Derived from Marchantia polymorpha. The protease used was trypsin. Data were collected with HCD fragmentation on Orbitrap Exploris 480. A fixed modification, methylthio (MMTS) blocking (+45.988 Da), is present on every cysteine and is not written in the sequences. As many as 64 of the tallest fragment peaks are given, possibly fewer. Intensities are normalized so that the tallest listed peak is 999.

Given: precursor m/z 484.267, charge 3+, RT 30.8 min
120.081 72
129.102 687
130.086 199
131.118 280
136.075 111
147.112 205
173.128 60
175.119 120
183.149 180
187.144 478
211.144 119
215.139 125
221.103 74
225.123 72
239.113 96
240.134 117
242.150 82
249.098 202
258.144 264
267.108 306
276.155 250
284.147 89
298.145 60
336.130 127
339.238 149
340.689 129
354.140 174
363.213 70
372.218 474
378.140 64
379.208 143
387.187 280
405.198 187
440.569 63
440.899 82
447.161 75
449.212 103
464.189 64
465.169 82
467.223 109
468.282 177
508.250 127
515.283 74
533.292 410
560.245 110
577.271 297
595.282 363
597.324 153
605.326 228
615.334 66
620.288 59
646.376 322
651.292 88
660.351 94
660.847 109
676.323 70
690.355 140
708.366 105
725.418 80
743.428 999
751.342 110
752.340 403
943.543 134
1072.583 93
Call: IQHESIPLKEEK
ID confidence: very strong
Mods: none; Monoisotopic mass: 1449.7827 Da; From protein: Proton pump-interactor 1 (AXG93_4280s1100, A0A176WN40); Species: Marchantia polymorpha; Neutral mass: 1449.779 Da; Residues the ladder does not order: I1-Q2
Ion assignments:
- y1-H2O, 129.10
- y1-NH3, 130.09
- y1, 147.11
- internal-IP-CO, 183.15
- internal-IP, 211.14
- b2-NH3, 225.12
- internal-HE-CO, 239.11
- b2, 242.15
- internal-HE-H2O, 249.10
- y2-H2O, 258.14
- internal-HE, 267.11
- y2, 276.16
- b5(2+), 298.15
- internal-HES-H2O, 336.13
- internal-PLK, 339.24
- internal-HES, 354.14
- y6-H2O(2+), 363.21
- y6(2+), 372.22
- b3, 379.21
- y3-H2O, 387.19
- y3, 405.20
- internal-HESI, 467.22
- internal-PLKE, 468.28
- b4, 508.25
- y4-H2O, 515.28
- y4, 533.29
- b5-H2O, 577.27
- b5, 595.28
- internal-PLKEE, 597.32
- y10(2+), 605.33
- y5, 646.38
- y11-H2O(2+), 660.35
- y11-NH3(2+), 660.85
- b6-H2O, 690.36
- b6, 708.37
- y6-H2O, 725.42
- y6, 743.43
- y8, 943.54
- y9, 1072.58